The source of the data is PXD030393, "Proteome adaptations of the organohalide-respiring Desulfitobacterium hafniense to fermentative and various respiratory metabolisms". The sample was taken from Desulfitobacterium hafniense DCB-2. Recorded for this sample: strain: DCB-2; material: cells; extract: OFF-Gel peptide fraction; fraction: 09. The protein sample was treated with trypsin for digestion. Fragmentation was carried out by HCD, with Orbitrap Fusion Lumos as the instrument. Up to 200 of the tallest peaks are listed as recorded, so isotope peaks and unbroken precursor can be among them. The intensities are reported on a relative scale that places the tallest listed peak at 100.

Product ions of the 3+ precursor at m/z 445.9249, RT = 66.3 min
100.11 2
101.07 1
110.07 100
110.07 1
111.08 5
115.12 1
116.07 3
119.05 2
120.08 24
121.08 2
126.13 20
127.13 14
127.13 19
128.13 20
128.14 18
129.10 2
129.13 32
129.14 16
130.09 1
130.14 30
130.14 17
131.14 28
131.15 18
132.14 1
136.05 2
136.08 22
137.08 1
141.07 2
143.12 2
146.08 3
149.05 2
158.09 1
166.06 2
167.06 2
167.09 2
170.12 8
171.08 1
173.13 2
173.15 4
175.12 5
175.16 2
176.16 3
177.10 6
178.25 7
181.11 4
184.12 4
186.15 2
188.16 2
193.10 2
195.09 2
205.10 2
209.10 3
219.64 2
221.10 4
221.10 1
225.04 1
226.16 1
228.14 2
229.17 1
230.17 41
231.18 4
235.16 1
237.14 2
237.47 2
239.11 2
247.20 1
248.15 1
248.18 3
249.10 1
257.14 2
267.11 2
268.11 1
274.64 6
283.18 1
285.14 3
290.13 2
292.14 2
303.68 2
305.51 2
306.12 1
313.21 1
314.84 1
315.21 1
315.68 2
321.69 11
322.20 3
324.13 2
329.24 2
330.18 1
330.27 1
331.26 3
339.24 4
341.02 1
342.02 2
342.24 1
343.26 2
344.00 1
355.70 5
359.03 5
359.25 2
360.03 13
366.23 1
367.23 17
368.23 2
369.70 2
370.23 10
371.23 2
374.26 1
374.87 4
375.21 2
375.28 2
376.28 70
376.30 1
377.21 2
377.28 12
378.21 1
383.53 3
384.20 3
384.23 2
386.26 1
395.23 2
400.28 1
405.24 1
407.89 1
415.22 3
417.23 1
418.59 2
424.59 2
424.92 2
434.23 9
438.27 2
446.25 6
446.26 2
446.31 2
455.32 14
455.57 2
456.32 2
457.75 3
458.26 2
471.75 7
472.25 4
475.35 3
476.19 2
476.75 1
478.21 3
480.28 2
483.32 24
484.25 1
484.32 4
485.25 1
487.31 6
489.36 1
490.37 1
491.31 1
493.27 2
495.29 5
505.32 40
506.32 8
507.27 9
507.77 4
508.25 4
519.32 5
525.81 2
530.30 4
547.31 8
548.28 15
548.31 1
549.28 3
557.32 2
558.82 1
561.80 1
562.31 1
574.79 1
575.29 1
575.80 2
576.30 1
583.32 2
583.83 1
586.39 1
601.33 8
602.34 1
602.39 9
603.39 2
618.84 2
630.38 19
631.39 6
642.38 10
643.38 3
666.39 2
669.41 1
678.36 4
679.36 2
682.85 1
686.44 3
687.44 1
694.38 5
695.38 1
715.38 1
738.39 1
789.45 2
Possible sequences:
- [TMT6plex]-M[Oxidation]GLFHEK[TMT6plex] - 0.99
Modifications: a TMT 6/10/11-plex tag on the N-terminus, oxidation on M1 and a TMT 6/10/11-plex tag on K7 | Chemical formula: C55[13C]8H100N12[15N]2O15S | Theoretical neutral mass: 1334.7422 Da | Cleavages seen: 6 of 6 | Taxon: Desulfitobacterium hafniense | Observed mass: 1334.753 Da
Peak labels:
mz,ion
110.07,immonium H
111.08,immonium H iso1
120.08,immonium F
121.08,immonium F iso1
126.13,reporter
127.13,reporter
127.13,reporter
128.13,reporter
128.14,reporter
129.13,reporter
129.14,reporter
130.14,reporter
130.14,reporter
131.14,reporter
131.15,reporter
132.14,reporter iso1
230.17,cleaved tag
231.18,cleaved tag iso1
239.11,HE-CO internal
249.10,HE-H2O internal
257.14,FH-CO internal
267.11,HE internal
285.14,FH internal
321.69,y3 2+
322.20,y3 2+ iso1
359.25,y1-NH3
370.23,b2-CH4SO
371.23,b2-CH4SO iso1
376.28,y1
377.21,b1
377.28,y1 iso1
395.23,y4 2+
424.59,prec-CH4SO 3+
424.92,prec-CH4SO 3+ iso1
434.23,b2
480.28,y6 2+
483.32,b3-CH4SO
484.32,b3-CH4SO iso1
487.31,y2-H2O
505.32,y2
506.32,y2 iso1
519.32,a3
547.31,b3
548.31,b3 iso1
630.38,b4-CH4SO
631.39,b4-CH4SO iso1
642.38,y3
643.38,y3 iso1
666.39,a4
694.38,b4
695.38,b4 iso1
789.45,y4